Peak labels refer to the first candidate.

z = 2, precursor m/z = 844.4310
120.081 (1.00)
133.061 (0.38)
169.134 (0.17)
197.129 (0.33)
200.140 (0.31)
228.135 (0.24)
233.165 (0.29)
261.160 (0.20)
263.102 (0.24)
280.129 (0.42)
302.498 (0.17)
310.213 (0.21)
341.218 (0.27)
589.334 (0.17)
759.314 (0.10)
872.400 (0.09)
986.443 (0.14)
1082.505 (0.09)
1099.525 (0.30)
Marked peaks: y1 +N = 133.061, y2 +F = 280.129, y5 +PVL = 589.334, b2 +NL = 228.135, b3 +L = 341.218, b8 = 872.400, b9 +N = 986.443, b10 +L = 1099.525, y2-NH3 = 263.102, b10-NH3 = 1082.505, a2 = 200.140, int(PV-CO) = 169.134, int(PV) = 197.129, int(LF-CO) = 233.165, int(LF) = 261.160, int(LPV) = 310.213, imm. F = 120.081
Peptide call: NLLASEEDNLPVLFN
Posterior probability: 99%
Other contenders: n/a
Formula: C75H118N18O26
Precursor error: +0.6 ppm
Cleavages seen: 7 of 14
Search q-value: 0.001
Protein match: V-type proton ATPase subunit D (vha-14, P34462)
Residues: 243-257
Measured neutral mass: 1686.847 Da

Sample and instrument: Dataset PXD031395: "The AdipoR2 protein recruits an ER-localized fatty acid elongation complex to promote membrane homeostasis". Species listed for the study: Caenorhabditis elegans and Homo sapiens. The sample: material: whole worms; extract: anti-HA immunoprecipitate; method: Q Exactive HF, HCD. For digestion, trypsin was used. How were the ions fragmented? By HCD.